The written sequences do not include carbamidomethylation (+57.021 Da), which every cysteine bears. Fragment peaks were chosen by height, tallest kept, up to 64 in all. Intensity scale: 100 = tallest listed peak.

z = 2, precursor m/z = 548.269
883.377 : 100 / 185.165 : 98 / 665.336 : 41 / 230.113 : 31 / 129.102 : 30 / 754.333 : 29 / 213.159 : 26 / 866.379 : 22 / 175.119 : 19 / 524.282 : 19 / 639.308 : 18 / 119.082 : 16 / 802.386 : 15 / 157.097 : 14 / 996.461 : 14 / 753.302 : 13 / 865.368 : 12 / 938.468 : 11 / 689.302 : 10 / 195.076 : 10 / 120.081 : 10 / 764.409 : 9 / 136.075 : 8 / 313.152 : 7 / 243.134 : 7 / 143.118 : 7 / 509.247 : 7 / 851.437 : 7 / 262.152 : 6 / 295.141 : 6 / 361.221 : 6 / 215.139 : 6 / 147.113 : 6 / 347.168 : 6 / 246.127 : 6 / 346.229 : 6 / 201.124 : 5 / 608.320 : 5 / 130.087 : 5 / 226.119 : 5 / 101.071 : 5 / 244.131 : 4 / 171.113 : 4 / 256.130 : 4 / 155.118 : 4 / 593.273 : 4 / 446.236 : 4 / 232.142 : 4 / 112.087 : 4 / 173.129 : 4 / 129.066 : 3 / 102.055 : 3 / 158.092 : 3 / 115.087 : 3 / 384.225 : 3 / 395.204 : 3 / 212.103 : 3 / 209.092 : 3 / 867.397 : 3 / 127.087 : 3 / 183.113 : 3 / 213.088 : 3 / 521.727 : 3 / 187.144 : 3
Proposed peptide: VIEDDYVSR
Reliability: 0.99
Mods: none | Formula: C47H74N12O18 | Calculated monoisotopic mass: 1094.5244 Da | Share of listed intensity explained: 50% | Bond coverage: 8 of 8 | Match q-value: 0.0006 | From protein: Uncharacterized protein (AXG93_1962s1030, A0A176WGH4) | Taxon: Marchantia polymorpha | Neutral mass: 1094.523 Da
Peak labels:
883.377 : 100 = y7 / 185.165 : 98 = a2 / 665.336 : 41 = unknown / 230.113 : 31 = unknown / 129.102 : 30 = unknown / 754.333 : 29 = y6 / 213.159 : 26 = b2 / 866.379 : 22 = unknown / 175.119 : 19 = y1 / 524.282 : 19 = y4 / 639.308 : 18 = y5 / 119.082 : 16 = unknown / 802.386 : 15 = unknown / 157.097 : 14 = unknown / 996.461 : 14 = y8 / 753.302 : 13 = unknown / 865.368 : 12 = y7-H2O / 938.468 : 11 = unknown / 689.302 : 10 = unknown / 195.076 : 10 = unknown / 120.081 : 10 = unknown / 764.409 : 9 = unknown / 136.075 : 8 = Y immonium / 313.152 : 7 = unknown / 243.134 : 7 = internal IE / 143.118 : 7 = unknown / 509.247 : 7 = unknown / 851.437 : 7 = unknown / 262.152 : 6 = y2 / 295.141 : 6 = unknown / 361.221 : 6 = y3 / 215.139 : 6 = internal IE-CO / 147.113 : 6 = unknown / 347.168 : 6 = unknown / 246.127 : 6 = unknown / 346.229 : 6 = unknown / 201.124 : 5 = unknown / 608.320 : 5 = unknown / 130.087 : 5 = unknown / 226.119 : 5 = unknown / 101.071 : 5 = unknown / 244.131 : 4 = unknown / 171.113 : 4 = unknown / 256.130 : 4 = unknown / 155.118 : 4 = unknown / 593.273 : 4 = unknown / 446.236 : 4 = unknown / 232.142 : 4 = unknown / 112.087 : 4 = R-NH3 immonium / 173.129 : 4 = unknown / 129.066 : 3 = unknown / 102.055 : 3 = E immonium / 158.092 : 3 = y1-NH3 / 115.087 : 3 = unknown / 384.225 : 3 = unknown / 395.204 : 3 = unknown / 212.103 : 3 = unknown / 209.092 : 3 = unknown / 867.397 : 3 = unknown / 127.087 : 3 = unknown / 183.113 : 3 = unknown / 213.088 : 3 = unknown / 521.727 : 3 = unknown / 187.144 : 3 = unknown

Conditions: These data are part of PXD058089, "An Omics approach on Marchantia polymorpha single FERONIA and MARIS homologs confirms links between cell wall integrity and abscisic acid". Sample origin: Marchantia polymorpha. Proteins were digested with trypsin. Mass spectrometer: Q Exactive Plus. Fragmentation method: HCD.